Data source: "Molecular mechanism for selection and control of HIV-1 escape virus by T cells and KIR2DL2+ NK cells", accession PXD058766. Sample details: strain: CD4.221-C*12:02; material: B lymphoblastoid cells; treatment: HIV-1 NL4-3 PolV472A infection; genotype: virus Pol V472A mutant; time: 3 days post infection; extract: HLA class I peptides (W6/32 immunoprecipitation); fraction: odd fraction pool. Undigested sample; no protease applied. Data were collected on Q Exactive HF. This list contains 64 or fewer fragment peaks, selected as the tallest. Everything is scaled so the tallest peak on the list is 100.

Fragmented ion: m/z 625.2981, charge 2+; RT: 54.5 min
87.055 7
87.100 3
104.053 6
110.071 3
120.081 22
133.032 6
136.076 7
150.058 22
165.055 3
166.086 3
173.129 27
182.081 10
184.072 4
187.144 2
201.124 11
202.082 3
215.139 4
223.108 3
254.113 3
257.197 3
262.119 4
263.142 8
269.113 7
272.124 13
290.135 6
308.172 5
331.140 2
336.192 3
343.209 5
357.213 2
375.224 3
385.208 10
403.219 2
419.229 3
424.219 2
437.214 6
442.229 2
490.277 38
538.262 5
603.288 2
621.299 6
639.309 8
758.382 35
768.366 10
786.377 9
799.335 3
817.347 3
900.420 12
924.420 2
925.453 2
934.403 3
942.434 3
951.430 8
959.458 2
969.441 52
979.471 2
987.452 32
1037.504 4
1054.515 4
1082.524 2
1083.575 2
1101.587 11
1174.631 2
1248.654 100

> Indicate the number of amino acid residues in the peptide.
Peptide length = 11 residues.

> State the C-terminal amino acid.
It is methionine (M).

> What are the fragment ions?
y1 +M 150.06
y2 +I 263.14
b3 +GIH 308.17
b4 +E 437.21
b5 +T 538.26
b6 +T 639.31
b7 +F 786.38
b8 +N 900.42
b9 +S 987.45
y8-H2O 924.42
b6-H2O 621.30
b7-H2O 768.37
b9-H2O 969.44
b10-H2O 1082.52
a7 758.38
a9 959.46
imm(N) 87.06
imm(M) 104.05
imm(H) 110.07
imm(F) 120.08

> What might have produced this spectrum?
GIHETTFNSIM
Confidence: near certain, 99%
Competing matches: n/a

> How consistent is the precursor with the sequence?
Computed m/z 625.2977, giving +0.6 ppm error.

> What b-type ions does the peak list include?
b3, b4, b5, b6, b7, b8 and b9.